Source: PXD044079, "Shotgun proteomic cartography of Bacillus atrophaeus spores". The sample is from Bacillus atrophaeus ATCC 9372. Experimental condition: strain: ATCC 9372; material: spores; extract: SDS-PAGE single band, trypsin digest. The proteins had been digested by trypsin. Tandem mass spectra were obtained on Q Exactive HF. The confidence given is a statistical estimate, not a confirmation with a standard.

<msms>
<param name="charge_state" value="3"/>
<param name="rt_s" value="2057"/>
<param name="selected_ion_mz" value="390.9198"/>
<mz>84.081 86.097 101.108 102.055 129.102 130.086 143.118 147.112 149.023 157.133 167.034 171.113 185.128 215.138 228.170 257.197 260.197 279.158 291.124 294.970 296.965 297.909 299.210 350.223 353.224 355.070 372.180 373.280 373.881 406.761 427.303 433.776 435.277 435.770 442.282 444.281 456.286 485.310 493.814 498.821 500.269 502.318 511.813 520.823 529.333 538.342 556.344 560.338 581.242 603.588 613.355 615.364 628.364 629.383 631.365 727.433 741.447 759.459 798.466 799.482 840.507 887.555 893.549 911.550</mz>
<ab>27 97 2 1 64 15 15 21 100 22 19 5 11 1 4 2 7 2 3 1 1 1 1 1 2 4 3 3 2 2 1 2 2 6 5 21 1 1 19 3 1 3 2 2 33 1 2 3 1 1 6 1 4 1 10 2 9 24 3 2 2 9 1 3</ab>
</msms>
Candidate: LAVKKEELLK [99%]
Formula: C54H99N13O15; Cleavages seen: 9 of 9; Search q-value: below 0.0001; Species: Bacillus atrophaeus; Measured neutral mass: 1169.738 Da; Order not shown by the fragments: none
What each peak is:
imm K-NH3 84.081
imm L/I 86.097
imm K 101.108
imm E 102.055
y1-H2O 129.102
y1-NH3 130.086
int(AV-CO) 143.118
y1 147.112
a2 157.133
int(AV) 171.113
b2 185.128
int(VK) 228.170
int(KK) 257.197
y2 260.197
y9+++ 353.224
y3 373.280
int(AVKK) 427.303
y7-H2O++ 435.277
y7-NH3++ 435.770
y7++ 444.281
int(VKKE) 485.310
y8++ 493.814
int(KEEL) 500.269
y4 502.318
y9-NH3++ 520.823
y9++ 529.333
y5-H2O 613.355
y5 631.365
y6-H2O 741.447
y6 759.459
b7 798.466
y7 887.555
b8-H2O 893.549
b8 911.550